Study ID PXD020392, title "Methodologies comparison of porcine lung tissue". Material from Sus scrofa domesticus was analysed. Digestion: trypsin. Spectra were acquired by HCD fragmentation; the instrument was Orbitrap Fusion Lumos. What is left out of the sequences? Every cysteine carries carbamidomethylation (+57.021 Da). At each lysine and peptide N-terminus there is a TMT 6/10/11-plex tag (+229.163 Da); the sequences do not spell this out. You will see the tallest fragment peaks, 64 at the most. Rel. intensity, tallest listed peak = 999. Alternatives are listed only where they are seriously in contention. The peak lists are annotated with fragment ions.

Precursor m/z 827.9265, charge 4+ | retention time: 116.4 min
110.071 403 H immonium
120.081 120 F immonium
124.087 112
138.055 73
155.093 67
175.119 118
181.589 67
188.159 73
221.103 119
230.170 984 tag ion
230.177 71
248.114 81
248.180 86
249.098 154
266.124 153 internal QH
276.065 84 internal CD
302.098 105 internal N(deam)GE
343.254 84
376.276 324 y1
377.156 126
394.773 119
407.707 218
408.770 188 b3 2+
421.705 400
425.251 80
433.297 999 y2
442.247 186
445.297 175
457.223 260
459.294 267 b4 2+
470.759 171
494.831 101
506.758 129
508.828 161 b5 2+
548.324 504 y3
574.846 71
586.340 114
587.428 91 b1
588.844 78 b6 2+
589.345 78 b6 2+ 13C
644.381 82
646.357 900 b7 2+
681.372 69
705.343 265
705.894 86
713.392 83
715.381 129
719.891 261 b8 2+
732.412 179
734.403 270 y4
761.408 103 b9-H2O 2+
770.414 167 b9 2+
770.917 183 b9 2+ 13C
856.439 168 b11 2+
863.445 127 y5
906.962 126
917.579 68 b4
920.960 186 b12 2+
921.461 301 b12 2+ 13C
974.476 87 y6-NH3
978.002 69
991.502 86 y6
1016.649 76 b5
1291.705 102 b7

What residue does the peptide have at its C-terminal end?
Lysine, symbol K.

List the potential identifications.
KTQTVCDFTN(deam)GELVQHQEWDGK
Confidence: fairly confident, 95%

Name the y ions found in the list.
y1, y2, y3, y4, y5 and y6.

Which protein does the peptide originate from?
Cytosolic fatty-acid binding proteins domain-containing protein (A0A8D0WWD7), residues 181 to 202 (shared; other genes: 4).

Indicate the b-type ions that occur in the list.
b1, b3, b4, b5, b6, b7, b8, b9, b11 and b12.

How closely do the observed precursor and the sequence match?
The computed m/z is 827.9261; the error is therefore +0.5 ppm.